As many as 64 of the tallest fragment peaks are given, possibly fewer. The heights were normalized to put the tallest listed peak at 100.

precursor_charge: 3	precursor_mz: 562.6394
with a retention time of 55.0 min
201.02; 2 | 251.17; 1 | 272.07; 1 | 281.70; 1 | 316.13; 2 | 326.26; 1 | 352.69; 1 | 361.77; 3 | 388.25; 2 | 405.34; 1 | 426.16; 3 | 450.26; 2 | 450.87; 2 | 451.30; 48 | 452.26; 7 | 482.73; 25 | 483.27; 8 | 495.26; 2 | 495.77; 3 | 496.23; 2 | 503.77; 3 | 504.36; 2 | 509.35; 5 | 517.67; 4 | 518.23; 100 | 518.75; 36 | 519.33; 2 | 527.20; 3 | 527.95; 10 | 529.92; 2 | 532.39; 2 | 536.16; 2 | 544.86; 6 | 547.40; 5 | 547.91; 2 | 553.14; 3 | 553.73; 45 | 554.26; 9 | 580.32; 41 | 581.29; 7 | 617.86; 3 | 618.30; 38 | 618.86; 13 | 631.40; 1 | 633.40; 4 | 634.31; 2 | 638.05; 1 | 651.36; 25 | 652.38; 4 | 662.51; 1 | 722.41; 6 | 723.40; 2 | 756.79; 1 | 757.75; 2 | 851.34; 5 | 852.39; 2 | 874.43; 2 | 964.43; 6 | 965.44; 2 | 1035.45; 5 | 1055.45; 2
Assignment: (+304.21)-AC(+57.02)AEDLAAEK(+304.21)
Chance of being right: 0.99
Chemical formula: C59[13C]14H122N14[15N]4O24S
Theoretical neutral mass: 1684.8951 Da
Share of listed intensity explained: 62%
Backbone bonds with an ion: 6 of 9
Observed mass: 1684.896 Da
Marked peaks: y4^2 (361.77) | b5^2 (426.16) | y1 (451.30) | y1+i (452.26) | b6^2 (482.73) | b7-H2O^2 (509.35) | b7^2 (518.75) | b2 (536.16) | b8-H2O^2 (544.86) | b8^2 (553.73) | y2 (580.32) | y2+i (581.29) | b9^2 (618.30) | y3-H2O (633.40) | y3-H2O+i (634.31) | y3 (651.36) | y3+i (652.38) | y4 (722.41) | y4+i (723.40) | b5 (851.34) | b5+i (852.39) | b6 (964.43) | b6+i (965.44) | b7 (1035.45)

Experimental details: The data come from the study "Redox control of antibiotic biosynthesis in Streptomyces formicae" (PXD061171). The sample derives from Streptomyces formicae. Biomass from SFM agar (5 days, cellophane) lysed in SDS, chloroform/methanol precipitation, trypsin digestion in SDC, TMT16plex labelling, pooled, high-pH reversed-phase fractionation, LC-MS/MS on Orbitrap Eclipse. The sample: material: whole-cell biomass; medium: SFM agar; time: 5 days growth. The peptides result from digestion with trypsin. The spectra come from Orbitrap Eclipse, and fragmentation was by CID. Fragment masses are of low resolution, good to about 0.5 m/z.